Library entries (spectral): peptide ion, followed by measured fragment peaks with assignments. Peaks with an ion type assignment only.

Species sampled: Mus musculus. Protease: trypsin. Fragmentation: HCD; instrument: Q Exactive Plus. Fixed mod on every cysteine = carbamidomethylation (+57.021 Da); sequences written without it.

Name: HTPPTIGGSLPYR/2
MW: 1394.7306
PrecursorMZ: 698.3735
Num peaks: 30
110.07 663 imm(H)
112.09 24 imm(R-17)
136.08 180 imm(Y)
158.09 25 y1-17
171.11 73 internal IG
173.13 24 internal SL-28
175.12 455 y1
181.10 24 internal TP-18
183.11 57 internal SL-18
187.14 62 internal TI-28
197.13 31 internal TI-18
199.11 48 internal TP
201.12 65 internal SL
211.12 116 a2
215.14 93 internal TI
228.13 100 internal IGG
239.11 537 b2
418.21 33 y3-17
435.24 63 y3
530.79 128 y10(2+)
570.32 76 y11-18(2+)
579.32 999 y11(2+)
689.37 334 precursor-18(2+)
692.37 55 y6
749.39 192 y7
862.47 99 y8
963.53 110 y9
1060.58 289 y10
1140.60 32 y11-17
1157.63 863 y11
Estimated confidence: very high

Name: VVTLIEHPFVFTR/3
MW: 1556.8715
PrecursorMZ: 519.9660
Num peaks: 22
110.07 423 imm(H)
120.08 522 imm(F)
158.09 36 y1-17
171.15 753 a2
175.12 358 y1
199.14 243 b2
276.17 35 y2
282.18 29 b3-18
328.22 32 internal TLI
380.19 92 internal IEH
383.72 43 y6(2+)
423.24 39 y3
443.24 113 y7-18(2+)
452.25 158 y7(2+)
522.30 77 y4
573.31 96 y9(2+)
629.85 48 y10(2+)
680.37 116 y11(2+)
766.42 999 y6
903.49 273 y7
1032.52 260 y8
1145.62 144 y9
Estimated confidence: very high

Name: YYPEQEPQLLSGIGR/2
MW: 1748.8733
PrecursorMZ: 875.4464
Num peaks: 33
136.08 417 imm(Y)
173.13 74 internal LS-28
175.12 139 y1
199.11 203 internal PE-28
201.12 35 internal LS
226.12 68 internal PQ
227.10 279 internal PE
230.11 29 internal EQ-28
232.14 78 y2
240.10 63 internal EQ-18
240.13 78 internal LSG-18
258.11 101 internal EQ
258.14 92 internal LSG
299.14 215 a2
327.13 39 b2
355.16 284 internal PEQ
396.19 30 a3
402.25 68 y4
470.78 89 y9(2+)
484.20 291 internal PEQE
489.28 193 y5
602.36 156 y6
703.87 79 y13-17(2+)
712.38 231 y13(2+)
715.45 76 y7
793.91 31 y14(2+)
923.53 30 y9-17
940.56 999 y9
1069.60 200 y10
1180.63 73 y11-17
1197.66 153 y11
1326.70 68 y12
1423.75 284 y13
Estimated confidence: very high

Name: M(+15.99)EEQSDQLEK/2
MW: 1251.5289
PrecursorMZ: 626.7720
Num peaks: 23
101.07 65 imm(Q)
102.06 148 imm(E)
129.10 999 y1-18
130.09 342 y1-17
147.11 531 y1
213.09 44 b2-64
249.09 247 a2
258.15 171 y2-18
259.07 174 b2-18
276.16 208 y2
277.09 231 b2
331.13 32 internal QSD
342.13 132 b3-64
389.24 73 y3
406.13 207 b3
500.27 122 y4-17
517.30 164 y4
719.36 284 y6
830.40 231 y7-17
847.42 274 y7
958.44 128 y8-18
976.46 217 y8
1087.49 57 y9-18
Estimated confidence: very high